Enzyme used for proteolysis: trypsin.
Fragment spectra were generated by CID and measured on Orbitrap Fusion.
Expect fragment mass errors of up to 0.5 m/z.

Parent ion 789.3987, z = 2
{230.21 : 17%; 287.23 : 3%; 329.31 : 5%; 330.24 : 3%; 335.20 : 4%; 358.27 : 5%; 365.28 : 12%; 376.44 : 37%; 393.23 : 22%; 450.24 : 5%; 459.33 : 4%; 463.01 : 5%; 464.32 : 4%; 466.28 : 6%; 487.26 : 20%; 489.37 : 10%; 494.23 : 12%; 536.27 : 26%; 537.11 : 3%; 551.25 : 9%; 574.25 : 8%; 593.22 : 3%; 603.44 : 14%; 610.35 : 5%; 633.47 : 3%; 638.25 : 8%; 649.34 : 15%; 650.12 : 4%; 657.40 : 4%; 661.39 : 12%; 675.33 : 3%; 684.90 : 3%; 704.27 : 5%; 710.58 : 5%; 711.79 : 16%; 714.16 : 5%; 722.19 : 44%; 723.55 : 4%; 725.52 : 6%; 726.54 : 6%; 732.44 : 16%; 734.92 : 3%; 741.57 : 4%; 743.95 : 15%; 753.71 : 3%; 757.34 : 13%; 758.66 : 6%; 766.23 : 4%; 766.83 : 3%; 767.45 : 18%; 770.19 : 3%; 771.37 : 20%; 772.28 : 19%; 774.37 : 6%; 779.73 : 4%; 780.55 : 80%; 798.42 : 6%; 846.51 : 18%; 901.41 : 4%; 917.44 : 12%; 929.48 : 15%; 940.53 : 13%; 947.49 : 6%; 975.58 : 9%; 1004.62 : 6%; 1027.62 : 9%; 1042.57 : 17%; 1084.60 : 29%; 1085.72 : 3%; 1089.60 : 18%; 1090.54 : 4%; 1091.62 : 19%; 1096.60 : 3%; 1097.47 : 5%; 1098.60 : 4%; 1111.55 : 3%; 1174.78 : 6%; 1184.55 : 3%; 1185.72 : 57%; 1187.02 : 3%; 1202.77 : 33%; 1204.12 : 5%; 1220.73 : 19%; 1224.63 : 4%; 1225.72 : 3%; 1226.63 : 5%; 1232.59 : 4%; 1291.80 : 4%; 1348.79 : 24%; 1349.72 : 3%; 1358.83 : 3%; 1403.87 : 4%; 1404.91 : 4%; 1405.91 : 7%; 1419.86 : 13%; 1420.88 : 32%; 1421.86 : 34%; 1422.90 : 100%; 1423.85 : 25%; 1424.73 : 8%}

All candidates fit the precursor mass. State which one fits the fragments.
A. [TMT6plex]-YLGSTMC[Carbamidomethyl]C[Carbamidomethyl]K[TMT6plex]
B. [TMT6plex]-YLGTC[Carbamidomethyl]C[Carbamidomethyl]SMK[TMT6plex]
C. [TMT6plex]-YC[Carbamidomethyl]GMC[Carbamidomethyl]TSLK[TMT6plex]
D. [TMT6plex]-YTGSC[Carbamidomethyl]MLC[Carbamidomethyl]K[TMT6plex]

Answer: D
b and y ions matched to peaks: 10 for A, 6 for B, 10 for C and 17 for D.

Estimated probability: 0.99
Matched peaks: y1-H2O = 358.27, a1 = 365.28, y1 = 376.44, b1 = 393.23, a2 = 466.28, b2 = 494.23, y2 = 536.27, y2 13C = 537.11, b3 = 551.25, b4 = 638.25, y3 = 649.34, b5 = 798.42, b6 = 929.48, y5 = 940.53, y6 = 1027.62, b7 = 1042.57, y7 = 1084.60, y7 13C = 1085.72, b8-H2O = 1184.55, y8 = 1185.72, b8 = 1202.77